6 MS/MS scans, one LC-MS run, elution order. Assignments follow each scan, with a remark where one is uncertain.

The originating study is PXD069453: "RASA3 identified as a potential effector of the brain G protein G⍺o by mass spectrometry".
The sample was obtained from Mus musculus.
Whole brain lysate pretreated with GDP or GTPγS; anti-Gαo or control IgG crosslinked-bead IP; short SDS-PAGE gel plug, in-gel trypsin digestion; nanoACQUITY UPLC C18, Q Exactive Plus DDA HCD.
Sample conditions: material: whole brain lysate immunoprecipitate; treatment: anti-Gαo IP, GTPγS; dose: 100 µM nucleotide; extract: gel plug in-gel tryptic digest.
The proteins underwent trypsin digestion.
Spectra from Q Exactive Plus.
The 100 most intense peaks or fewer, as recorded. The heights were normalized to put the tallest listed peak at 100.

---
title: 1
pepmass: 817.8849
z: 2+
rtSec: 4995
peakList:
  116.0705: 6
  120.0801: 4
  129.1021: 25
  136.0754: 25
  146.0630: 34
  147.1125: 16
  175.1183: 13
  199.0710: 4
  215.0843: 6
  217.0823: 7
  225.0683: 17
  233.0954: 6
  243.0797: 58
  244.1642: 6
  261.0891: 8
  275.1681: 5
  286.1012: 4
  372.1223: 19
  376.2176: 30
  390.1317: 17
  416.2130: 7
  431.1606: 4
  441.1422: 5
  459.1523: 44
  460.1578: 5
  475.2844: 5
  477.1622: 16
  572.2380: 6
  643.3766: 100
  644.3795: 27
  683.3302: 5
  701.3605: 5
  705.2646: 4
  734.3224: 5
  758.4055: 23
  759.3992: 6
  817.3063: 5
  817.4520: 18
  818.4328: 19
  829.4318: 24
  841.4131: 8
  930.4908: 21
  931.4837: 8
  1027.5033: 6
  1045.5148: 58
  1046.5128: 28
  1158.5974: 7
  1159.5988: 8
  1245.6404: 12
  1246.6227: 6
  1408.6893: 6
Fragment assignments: 147.1125 = y1; 275.1681 = y3; 376.2176 = y4; 475.2844 = y5; 643.3766 = y7; 758.4055 = y8; 829.4318 = y9; 930.4908 = y10; 1045.5148 = y11; 1158.5974 = y12; 1245.6404 = y13; 261.0891 = b2; 390.1317 = b3; 477.1622 = b4; 705.2646 = b6; 129.1021 = y1-H2O; 1027.5033 = y11-H2O; 243.0797 = b2-H2O; 372.1223 = b3-H2O; 459.1523 = b4-H2O; 572.2380 = b5-H2O; 146.0630 = a1; 233.0954 = a2; 199.0710 = int(SE-H2O); 217.0823 = int(SE); 460.1578 = b4-H2O M+1; 644.3795 = y7 M+1; 1046.5128 = y11 M+1; 1159.5988 = y12 M+1
Proposed sequence: (+26)-M(ox)SESLDTADPAVTGAK
Certainty: strong

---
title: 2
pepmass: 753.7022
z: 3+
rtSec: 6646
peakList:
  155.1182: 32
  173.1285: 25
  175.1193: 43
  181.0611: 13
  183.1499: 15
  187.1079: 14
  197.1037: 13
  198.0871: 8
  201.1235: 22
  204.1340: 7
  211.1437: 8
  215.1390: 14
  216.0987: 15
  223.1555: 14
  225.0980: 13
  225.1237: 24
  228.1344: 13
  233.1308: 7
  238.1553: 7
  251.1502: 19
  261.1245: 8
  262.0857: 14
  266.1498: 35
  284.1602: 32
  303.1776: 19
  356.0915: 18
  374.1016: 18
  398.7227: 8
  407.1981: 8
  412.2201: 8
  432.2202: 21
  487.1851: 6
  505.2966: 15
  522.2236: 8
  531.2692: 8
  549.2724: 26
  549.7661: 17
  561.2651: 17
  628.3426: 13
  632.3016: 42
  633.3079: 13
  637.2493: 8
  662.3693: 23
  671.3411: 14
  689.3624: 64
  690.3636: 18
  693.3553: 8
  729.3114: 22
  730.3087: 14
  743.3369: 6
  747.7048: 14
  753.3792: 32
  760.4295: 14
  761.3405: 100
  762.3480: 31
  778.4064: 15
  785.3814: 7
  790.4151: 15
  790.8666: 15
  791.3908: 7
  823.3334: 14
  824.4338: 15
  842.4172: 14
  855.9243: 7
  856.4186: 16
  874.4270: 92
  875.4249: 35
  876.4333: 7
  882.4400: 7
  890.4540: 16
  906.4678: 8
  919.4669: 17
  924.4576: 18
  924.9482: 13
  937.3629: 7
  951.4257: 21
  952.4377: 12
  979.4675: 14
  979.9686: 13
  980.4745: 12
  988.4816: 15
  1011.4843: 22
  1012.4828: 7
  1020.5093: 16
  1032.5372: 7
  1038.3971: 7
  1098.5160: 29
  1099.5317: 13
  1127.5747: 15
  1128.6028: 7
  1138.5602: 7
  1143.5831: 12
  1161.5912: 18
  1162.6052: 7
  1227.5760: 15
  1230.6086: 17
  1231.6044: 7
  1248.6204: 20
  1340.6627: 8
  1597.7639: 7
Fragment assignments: 175.1193 = y1; 303.1776 = y3; 432.2202 = y4; 561.2651 = y5; 632.3016 = y6; 761.3405 = y7; 874.4270 = y8; 1011.4843 = y9; 1098.5160 = y10; 549.7661 = y10 2+; 1227.5760 = y11; 1340.6627 = y12; 1597.7639 = y14; 855.9243 = y15 2+; 924.4576 = y16 2+; 988.4816 = y17 2+; 284.1602 = b2; 412.2201 = b3; 549.2724 = b4; 662.3693 = b5; 790.4151 = b6; 919.4669 = b7; 1032.5372 = b8; 1161.5912 = b9; 1248.6204 = b10; 693.3553 = b11 2+; 743.3369 = y7-H2O; 856.4186 = y8-H2O; 790.8666 = y14-NH3 2+; 979.4675 = y17-H2O 2+; 266.1498 = b2-H2O; 531.2692 = b4-H2O; 1143.5831 = b9-H2O; 1230.6086 = b10-H2O; 747.7048 = precursor-H2O 3+; 197.1037 = int(SH-CO); 223.1555 = int(HI-CO); 225.0980 = int(SH); 251.1502 = int(HI); 633.3079 = y6 M+1; 762.3480 = y7 M+1; 875.4249 = y8 M+1; 876.4333 = y8 M+2; 979.9686 = y17-H2O 2+ M+1; 980.4745 = y17-H2O 2+ M+2; 1012.4828 = y9 M+1; 1231.6044 = b10-H2O M+1
Proposed sequence: (ac)-LQQHIQELESHLEAEEGAR
Certainty: moderate

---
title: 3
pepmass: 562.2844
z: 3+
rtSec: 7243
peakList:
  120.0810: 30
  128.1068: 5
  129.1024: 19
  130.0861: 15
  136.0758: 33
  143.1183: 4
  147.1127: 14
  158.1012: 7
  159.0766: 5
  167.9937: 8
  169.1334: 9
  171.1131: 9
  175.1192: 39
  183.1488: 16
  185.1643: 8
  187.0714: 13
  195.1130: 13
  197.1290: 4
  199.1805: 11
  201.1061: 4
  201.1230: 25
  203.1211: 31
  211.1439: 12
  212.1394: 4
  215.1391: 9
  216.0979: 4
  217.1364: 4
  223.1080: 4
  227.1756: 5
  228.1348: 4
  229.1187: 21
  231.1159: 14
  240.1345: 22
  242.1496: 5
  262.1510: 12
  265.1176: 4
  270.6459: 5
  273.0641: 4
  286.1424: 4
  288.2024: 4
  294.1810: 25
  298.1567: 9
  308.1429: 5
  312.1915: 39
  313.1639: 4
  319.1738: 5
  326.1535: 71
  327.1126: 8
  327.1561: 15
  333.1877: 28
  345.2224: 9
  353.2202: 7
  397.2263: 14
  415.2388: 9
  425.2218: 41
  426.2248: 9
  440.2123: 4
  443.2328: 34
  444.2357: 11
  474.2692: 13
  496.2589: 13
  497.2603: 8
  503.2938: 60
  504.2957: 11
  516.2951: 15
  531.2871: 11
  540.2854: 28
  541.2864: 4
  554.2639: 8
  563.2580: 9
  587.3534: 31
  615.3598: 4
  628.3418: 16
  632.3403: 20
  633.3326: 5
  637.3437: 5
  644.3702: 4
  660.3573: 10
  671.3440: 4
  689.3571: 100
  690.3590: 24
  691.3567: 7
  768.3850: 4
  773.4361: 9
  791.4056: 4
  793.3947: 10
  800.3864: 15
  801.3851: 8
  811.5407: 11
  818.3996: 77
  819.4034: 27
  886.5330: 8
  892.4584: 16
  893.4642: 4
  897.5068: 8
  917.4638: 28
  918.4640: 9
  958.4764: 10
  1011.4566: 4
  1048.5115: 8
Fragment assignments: 175.1192 = y1; 262.1510 = y2; 333.1877 = y3; 503.2938 = y5; 632.3403 = y6; 689.3571 = y7; 818.3996 = y8; 917.4638 = y9; 1048.5115 = y10; 211.1439 = b2; 312.1915 = b3; 443.2328 = b4; 540.2854 = b5; 637.3437 = b6; 768.3850 = b7; 671.3440 = y7-H2O; 800.3864 = y8-H2O; 294.1810 = b3-H2O; 425.2218 = b4-H2O; 183.1488 = a2; 415.2388 = a4; 143.1183 = int(GL-CO); 159.0766 = int(AS); 171.1131 = int(GL); 187.0714 = int(EG); 195.1130 = int(PP); 201.1230 = int(VE-CO); 203.1211 = int(MV-CO); 229.1187 = int(VE); 231.1159 = int(MV); 242.1496 = int(GLA); 286.1424 = int(VEG); 326.1535 = int(MPP); 554.2639 = int(PPMVE); 327.1561 = int(MPP) M+1; 426.2248 = b4-H2O M+1; 444.2357 = b4 M+1; 504.2957 = y5 M+1; 541.2864 = b5 M+1; 690.3590 = y7 M+1; 691.3567 = y7 M+2; 801.3851 = y8-H2O M+1; 819.4034 = y8 M+1; 918.4640 = y9 M+1
Proposed sequence: (+26)-LATMPPMVEGEGLASR
Certainty: strong

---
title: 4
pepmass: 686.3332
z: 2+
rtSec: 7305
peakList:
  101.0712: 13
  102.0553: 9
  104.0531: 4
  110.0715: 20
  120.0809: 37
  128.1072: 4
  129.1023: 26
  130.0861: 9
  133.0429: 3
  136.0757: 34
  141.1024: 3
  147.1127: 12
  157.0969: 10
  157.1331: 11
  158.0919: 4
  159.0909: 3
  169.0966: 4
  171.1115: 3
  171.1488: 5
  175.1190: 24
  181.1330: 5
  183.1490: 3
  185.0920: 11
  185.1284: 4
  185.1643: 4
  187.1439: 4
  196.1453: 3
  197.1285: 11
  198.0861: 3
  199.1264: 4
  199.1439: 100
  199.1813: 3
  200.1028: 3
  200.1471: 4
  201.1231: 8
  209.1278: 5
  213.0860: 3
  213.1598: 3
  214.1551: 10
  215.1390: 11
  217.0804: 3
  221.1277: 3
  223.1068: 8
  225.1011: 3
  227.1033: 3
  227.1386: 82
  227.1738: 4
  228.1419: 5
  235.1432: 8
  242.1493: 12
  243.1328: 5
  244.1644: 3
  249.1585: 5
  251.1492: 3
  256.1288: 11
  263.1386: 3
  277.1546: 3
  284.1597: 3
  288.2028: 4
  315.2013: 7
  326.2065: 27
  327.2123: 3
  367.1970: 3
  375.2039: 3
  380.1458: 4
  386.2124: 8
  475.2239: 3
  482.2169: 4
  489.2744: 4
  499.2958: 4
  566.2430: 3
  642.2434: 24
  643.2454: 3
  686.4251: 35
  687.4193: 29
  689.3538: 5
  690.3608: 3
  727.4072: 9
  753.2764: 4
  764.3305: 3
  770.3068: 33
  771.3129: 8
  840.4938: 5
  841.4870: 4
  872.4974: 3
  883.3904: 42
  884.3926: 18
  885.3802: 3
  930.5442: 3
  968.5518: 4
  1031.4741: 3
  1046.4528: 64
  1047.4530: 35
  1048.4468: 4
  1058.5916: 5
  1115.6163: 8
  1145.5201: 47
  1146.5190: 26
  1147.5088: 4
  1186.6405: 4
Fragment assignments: 175.1190 = y1; 482.2169 = y3; 642.2434 = y4; 770.3068 = y5; 883.3904 = y6; 1046.4528 = y7; 1145.5201 = y8; 227.1386 = b2; 326.2065 = b3; 489.2744 = b4; 158.0919 = y1-NH3; 753.2764 = y5-NH3; 209.1278 = b2-H2O; 199.1439 = a2; 185.1643 = int(IV-CO); 213.1598 = int(IV); 214.1551 = int(LQ-CO); 235.1432 = int(VY-CO); 242.1493 = int(LQ); 249.1585 = int(YL-CO); 263.1386 = int(VY); 277.1546 = int(YL); 101.0712 = imm Q; 120.0809 = imm F; 133.0429 = imm C(cam); 136.0757 = imm Y; 200.1471 = a2 M+1; 228.1419 = b2 M+1; 327.2123 = b3 M+1; 643.2454 = y4 M+1; 771.3129 = y5 M+1; 884.3926 = y6 M+1; 1047.4530 = y7 M+1; 1146.5190 = y8 M+1
Proposed sequence: (ac)-AIVYLQC(cam)C(cam)FR
Certainty: moderate

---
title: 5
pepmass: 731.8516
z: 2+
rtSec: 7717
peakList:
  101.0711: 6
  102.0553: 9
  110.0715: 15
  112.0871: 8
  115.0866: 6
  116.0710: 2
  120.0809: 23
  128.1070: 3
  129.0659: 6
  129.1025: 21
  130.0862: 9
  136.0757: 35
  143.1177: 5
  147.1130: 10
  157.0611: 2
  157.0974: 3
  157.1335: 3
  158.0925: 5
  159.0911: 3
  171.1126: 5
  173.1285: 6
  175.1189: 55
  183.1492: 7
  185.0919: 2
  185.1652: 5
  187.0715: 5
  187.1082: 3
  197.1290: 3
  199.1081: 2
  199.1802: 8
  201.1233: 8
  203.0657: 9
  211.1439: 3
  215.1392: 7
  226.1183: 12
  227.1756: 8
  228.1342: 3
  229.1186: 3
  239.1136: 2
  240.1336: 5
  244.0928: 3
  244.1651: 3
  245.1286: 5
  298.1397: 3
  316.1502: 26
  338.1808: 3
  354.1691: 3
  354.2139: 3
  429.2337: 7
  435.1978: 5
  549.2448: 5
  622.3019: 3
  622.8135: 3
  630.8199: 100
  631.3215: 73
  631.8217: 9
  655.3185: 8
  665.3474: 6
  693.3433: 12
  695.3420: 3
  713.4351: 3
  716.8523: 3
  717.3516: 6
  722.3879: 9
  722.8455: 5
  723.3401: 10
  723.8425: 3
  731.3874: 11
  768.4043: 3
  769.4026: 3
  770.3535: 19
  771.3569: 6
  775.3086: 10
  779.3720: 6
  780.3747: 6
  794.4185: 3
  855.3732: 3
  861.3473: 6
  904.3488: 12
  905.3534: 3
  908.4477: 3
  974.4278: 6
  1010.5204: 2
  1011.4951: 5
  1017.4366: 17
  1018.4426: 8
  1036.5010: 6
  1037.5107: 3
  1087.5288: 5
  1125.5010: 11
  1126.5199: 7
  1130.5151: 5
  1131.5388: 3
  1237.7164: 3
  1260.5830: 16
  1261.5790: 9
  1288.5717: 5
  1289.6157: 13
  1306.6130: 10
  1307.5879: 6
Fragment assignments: 175.1189 = y1; 338.1808 = y2; 770.3535 = y6; 630.8199 = y10 2+; 203.0657 = b2; 316.1502 = b3; 429.2337 = b4; 693.3433 = b6; 1125.5010 = b10; 1288.5717 = b11; 158.0925 = y1-NH3; 435.1978 = y3-NH3; 549.2448 = y4-NH3; 904.3488 = y7-NH3; 1017.4366 = y8-NH3; 1130.5151 = y9-NH3; 622.3019 = y10-NH3 2+; 298.1397 = b3-H2O; 665.3474 = a6; 1260.5830 = a11; 722.8455 = precursor-H2O 2+; 723.3401 = precursor-NH3 2+; 199.1802 = int(LL-CO); 201.1233 = int(DL-CO); 227.1756 = int(LL); 229.1186 = int(DL); 112.0871 = imm R-NH3; 120.0809 = imm F; 136.0757 = imm Y; 631.3215 = y10 2+ M+1; 631.8217 = y10 2+ M+2; 723.8425 = precursor-NH3 2+ M+1; 771.3569 = y6 M+1; 905.3534 = y7-NH3 M+1; 1018.4426 = y8-NH3 M+1; 1261.5790 = a11 M+1
Proposed sequence: SDLLLEGFNNYR and a sodium ion in place of a proton (+21.982 Da), position not fixed by the fragments
Certainty: strong

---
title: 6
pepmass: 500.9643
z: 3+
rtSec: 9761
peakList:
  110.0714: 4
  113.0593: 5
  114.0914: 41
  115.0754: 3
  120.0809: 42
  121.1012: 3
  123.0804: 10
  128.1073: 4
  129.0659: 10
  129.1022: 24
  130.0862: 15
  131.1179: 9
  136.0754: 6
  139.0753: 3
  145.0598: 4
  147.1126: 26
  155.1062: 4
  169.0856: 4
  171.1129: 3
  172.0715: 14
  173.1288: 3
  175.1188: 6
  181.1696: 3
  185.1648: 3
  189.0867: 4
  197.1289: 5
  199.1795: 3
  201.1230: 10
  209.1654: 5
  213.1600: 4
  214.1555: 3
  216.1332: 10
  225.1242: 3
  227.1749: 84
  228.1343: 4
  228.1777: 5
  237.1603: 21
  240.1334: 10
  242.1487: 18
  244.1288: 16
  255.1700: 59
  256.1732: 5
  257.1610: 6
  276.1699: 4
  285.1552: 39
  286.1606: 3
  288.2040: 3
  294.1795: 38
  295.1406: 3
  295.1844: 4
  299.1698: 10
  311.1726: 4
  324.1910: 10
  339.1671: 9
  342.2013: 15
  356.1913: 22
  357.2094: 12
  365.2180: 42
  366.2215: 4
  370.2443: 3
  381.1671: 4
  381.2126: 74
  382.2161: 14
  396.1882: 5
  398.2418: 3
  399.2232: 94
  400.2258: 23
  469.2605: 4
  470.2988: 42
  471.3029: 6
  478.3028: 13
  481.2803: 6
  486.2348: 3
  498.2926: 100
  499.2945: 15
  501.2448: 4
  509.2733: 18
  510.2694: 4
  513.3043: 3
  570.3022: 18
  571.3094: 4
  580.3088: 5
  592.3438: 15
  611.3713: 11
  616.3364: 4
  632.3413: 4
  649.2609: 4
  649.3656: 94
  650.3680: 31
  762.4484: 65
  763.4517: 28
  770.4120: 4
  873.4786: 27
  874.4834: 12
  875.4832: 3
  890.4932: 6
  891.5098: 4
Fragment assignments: 147.1126 = y1; 294.1795 = y2; 365.2180 = y3; 478.3028 = y4; 592.3438 = y5; 649.3656 = y6; 762.4484 = y7; 255.1700 = b2; 342.2013 = b3; 399.2232 = b4; 498.2926 = b5; 611.3713 = b6; 129.1022 = y1-H2O; 130.0862 = y1-NH3; 276.1699 = y2-H2O; 632.3413 = y6-NH3; 873.4786 = y8-NH3; 237.1603 = b2-H2O; 324.1910 = b3-H2O; 381.2126 = b4-H2O; 114.0914 = a1; 227.1749 = a2; 470.2988 = a5; 145.0598 = int(SG); 171.1129 = int(LG); 172.0715 = int(GN); 173.1288 = int(IS-CO); 185.1648 = int(VL-CO); 201.1230 = int(IS); 213.1600 = int(VL); 214.1555 = int(LQ-CO); 228.1343 = int(NI); 242.1487 = int(LQ); 244.1288 = int(SGV); 285.1552 = int(LGN); 299.1698 = int(QLG); 356.1913 = int(GNIA); 398.2418 = int(GVLQ); 120.0809 = imm F; 228.1777 = a2 M+1; 256.1732 = b2 M+1; 286.1606 = int(LGN) M+1; 295.1844 = y2 M+1; 366.2215 = y3 M+1; 382.2161 = b4-H2O M+1; 400.2258 = b4 M+1; 471.3029 = a5 M+1; 499.2945 = b5 M+1; 650.3680 = y6 M+1; 763.4517 = y7 M+1; 874.4834 = y8-NH3 M+1; 875.4832 = y8-NH3 M+2
Proposed sequence: (ac)-VISGVLQLGNIAFK
Certainty: strong